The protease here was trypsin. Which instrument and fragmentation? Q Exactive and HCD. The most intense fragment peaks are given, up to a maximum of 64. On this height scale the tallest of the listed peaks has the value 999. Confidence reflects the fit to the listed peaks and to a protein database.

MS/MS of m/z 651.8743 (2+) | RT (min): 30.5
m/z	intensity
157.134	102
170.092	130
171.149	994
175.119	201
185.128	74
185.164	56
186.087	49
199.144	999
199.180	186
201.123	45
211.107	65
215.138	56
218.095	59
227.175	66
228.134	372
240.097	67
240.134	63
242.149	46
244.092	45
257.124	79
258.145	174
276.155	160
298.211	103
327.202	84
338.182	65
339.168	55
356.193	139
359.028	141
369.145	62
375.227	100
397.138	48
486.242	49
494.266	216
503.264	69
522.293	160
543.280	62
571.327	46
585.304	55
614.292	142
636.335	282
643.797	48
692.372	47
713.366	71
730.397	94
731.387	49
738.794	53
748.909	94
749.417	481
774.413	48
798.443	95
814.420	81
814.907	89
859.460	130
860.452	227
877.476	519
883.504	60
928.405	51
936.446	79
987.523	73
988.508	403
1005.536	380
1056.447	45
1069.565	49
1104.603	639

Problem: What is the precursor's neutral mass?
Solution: Computed: 1301.734 Da. Method: (m/z − 1.00728) × 2.

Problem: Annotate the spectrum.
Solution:
ion	m/z
a2+	171.149
b2+	199.144
int VQ	228.134
int QL	242.149
int QQ	257.124
y2-H2O+	258.145
y2+	276.155
b3+	298.211
int VVQ	327.202
int VQQ	356.193
y3+	375.227
y8-H2O++	494.266
int QLNF	503.264
y4+	522.293
y5+	636.335
y6+	749.417
y7-H2O+	859.460
y7-NH3+	860.452
y7+	877.476
y8-H2O+	987.523
y8-NH3+	988.508
y8+	1005.536
y9+	1104.603

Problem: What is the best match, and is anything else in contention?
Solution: VVVQQLNFVEK 99%

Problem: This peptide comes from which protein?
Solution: Protein OSB2, chloroplastic-like (LOC104221540, A0A1U7VWZ0, Nicotiana sylvestris), residues 183 to 193 (not unique: other genes encoding it, 1).

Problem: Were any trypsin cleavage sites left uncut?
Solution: The peptide contains none.